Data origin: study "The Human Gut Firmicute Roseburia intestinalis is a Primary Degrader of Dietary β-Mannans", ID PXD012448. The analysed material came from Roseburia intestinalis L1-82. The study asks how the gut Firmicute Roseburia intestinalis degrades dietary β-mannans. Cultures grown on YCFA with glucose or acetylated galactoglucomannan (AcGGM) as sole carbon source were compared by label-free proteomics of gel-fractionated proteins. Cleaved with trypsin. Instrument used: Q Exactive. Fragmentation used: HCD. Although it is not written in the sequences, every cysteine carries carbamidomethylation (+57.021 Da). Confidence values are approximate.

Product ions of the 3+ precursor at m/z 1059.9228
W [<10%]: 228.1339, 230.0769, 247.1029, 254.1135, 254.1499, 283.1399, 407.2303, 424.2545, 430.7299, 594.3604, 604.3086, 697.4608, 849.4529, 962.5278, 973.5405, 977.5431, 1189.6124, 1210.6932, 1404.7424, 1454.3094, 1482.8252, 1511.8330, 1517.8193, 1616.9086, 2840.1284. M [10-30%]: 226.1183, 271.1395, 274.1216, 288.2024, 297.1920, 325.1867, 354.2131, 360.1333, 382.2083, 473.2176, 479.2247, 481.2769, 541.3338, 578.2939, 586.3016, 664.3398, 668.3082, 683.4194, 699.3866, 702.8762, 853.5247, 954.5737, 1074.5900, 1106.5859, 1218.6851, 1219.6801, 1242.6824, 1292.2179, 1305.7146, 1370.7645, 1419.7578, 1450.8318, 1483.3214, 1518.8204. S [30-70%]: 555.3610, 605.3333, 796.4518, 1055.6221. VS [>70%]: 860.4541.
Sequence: NVGPAGVVIVIIREDLITEDTLPGTPTM(ox)LK 0.90
Mods: oxidation on M28; Chemical formula: C141H241N35O45S; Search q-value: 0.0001; Source protein: Phosphoserine aminotransferase (serC, C7GAG2); Neutral mass: 3176.747 Da; Order not shown by the fragments: N1-V2, P4-V7, I9-E19, G24-T25, P26-T27, M28-K30
Peak assignments: 226.1183 = GPA internal | 228.1339 = AGV internal | 254.1135 = b3-17 | 254.1499 = VGP internal | 271.1395 = b3 | 283.1399 = GPAG internal | 325.1867 = VGPA internal | 382.2083 = y7^2 | 407.2303 = y3 | 424.2545 = PAGVV internal | 430.7299 = y8^2 | 479.2247 = b6-17 | 541.3338 = y5-64 | 578.2939 = b7-17 | 586.3016 = y11-18^2 | 605.3333 = y5 | 796.4518 = y8-64 | 860.4541 = y8 | 973.5405 = y9 | 1074.5900 = y10 | 1189.6124 = y11 | 1210.6932 = y22-64^2 | 1242.6824 = y22^2 | 1292.2179 = y23^2 | 1454.3094 = y27^2 | 1482.8252 = y28^2 | 1483.3214 = y28^2 M+1